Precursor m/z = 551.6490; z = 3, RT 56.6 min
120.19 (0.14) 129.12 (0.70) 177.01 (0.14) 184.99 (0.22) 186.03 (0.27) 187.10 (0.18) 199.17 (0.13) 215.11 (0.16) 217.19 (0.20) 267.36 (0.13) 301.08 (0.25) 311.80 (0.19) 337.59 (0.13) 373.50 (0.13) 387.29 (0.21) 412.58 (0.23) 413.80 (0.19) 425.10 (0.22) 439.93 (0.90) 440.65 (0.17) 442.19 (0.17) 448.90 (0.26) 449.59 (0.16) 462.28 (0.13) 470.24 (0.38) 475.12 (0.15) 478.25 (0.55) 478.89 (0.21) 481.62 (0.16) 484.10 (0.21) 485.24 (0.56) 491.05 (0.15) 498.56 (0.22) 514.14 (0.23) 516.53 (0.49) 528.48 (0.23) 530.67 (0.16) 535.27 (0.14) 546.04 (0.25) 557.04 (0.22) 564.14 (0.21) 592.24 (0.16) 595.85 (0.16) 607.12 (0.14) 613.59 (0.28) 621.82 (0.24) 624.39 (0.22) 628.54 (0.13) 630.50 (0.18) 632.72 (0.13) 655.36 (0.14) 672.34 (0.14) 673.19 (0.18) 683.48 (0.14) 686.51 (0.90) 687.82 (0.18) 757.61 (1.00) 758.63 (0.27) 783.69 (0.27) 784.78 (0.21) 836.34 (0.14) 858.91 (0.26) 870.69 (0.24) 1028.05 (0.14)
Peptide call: [-17.0265]-QATKDAGKIAGLEVLR 99%
Elemental formula: C72H125N21O23
Calculated monoisotopic mass: 1651.9257 Da
From protein: Chaperone protein DnaK (dnaK, A9W6R7)
Residues: 152-167
Identified fragments: 387.29 is y3, 412.58 is b4, 439.93 is b9-H2O^2, 448.90 is b9^2, 516.53 is y4, 528.48 is y10^2, 546.04 is p-H2O^3, 564.14 is y11^2, 621.82 is y12^2, 655.36 is b7, 683.48 is b14^2, 686.51 is y6, 757.61 is y7, 758.63 is y7 13C, 783.69 is b8, 870.69 is y8

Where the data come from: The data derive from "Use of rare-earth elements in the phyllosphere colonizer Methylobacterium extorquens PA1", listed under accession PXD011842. The sample material stems from Methylorubrum extorquens PA1. Sample conditions: strain: PA1; material: bacterial cells. Digestion: trypsin. How were the spectra acquired? On Orbitrap Fusion, using HCD. Fragment m/z values are accurate only to about 0.5.